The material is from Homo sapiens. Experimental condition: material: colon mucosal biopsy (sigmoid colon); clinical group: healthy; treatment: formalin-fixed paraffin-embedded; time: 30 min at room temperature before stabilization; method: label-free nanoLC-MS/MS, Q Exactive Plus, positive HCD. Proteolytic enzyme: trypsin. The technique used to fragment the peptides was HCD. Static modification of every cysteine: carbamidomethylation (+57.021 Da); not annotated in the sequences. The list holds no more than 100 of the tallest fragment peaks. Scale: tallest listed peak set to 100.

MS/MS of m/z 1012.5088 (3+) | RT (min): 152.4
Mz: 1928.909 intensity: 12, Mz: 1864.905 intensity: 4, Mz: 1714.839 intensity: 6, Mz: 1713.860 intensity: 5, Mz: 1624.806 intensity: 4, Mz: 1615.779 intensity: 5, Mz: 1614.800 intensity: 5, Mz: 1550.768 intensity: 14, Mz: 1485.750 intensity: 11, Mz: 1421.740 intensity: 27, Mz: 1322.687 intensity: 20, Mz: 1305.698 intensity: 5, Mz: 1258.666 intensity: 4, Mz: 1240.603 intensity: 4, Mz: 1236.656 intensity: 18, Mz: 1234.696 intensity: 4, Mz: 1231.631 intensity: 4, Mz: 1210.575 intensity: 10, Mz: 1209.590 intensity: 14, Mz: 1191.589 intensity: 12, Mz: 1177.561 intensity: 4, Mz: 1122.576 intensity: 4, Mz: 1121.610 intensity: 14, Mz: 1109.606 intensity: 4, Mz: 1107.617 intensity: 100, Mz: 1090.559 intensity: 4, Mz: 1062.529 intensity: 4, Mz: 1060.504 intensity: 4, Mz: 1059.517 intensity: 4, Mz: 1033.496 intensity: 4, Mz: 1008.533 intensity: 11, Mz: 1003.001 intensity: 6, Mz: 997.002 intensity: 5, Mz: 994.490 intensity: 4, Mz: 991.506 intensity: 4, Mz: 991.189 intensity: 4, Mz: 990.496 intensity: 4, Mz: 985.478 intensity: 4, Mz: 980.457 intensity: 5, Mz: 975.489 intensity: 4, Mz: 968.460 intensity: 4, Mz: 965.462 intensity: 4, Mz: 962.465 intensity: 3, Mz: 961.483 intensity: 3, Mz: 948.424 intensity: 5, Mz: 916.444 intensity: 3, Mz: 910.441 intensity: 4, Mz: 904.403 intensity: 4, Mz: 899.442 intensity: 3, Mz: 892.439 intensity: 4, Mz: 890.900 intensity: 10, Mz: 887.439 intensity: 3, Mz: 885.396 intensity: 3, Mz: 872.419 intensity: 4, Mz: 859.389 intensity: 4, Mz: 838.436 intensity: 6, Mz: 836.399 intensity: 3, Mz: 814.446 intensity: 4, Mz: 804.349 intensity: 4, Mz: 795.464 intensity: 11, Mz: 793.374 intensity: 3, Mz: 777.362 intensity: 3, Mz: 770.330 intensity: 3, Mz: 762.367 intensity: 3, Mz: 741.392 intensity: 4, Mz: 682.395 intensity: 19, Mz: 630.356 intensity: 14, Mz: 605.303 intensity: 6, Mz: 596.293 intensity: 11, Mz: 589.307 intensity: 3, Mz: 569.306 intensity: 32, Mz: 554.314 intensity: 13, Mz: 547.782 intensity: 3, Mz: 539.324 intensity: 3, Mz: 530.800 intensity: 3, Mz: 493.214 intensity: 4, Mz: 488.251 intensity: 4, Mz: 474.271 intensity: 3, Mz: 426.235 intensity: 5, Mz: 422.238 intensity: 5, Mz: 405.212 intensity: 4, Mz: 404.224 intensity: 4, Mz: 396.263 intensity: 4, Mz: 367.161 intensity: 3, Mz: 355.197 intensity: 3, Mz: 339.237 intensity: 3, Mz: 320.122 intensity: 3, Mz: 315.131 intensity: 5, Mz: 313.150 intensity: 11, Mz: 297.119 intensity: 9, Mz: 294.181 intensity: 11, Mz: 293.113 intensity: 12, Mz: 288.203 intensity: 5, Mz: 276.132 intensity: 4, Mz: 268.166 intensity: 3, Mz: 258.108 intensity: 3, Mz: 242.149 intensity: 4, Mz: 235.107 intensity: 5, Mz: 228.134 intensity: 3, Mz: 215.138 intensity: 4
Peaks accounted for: 235.107 b2, 242.149 internal QI, 258.108 internal QE, 268.166 internal GPL, 276.132 internal FQ, 293.113 internal YE, 294.181 y2, 297.119 internal EGQ-H2O, 313.150 internal PSQ, 315.131 internal EGQ, 339.237 internal PLK, 355.197 internal SGPL, 396.263 internal GPLK, 405.212 y3-NH3, 422.238 y3, 426.235 internal PSQI, 488.251 b9 2+, 493.214 internal PM(+15.99)TF, 554.314 y9 2+, 569.306 y4, 596.293 b11-H2O 2+, 605.303 b11 2+, 630.356 b6, 682.395 y5, 795.464 y6, 836.399 b15 2+, 975.489 b9, 1107.617 y9, 1122.576 b10, 1177.561 b21 2+, 1191.589 b11-H2O, 1209.590 b11, 1236.656 y10, 1322.687 b12, 1421.740 y12, 1485.750 b13, 1550.768 y13, 1614.800 b14, 1713.860 y14, 1864.905 b17-CH4SO, 1928.909 b17
ID: FSGPLKPM(+15.99)TFSIYEGQEPSQIIFQFK (99%)
Formula: C143H211N31O40S | Monoisotopic mass: 3034.5150 Da | Protein match: Cadherin-17 (CDH17, Q12864) | Residues: 27-52 | Organism: Homo sapiens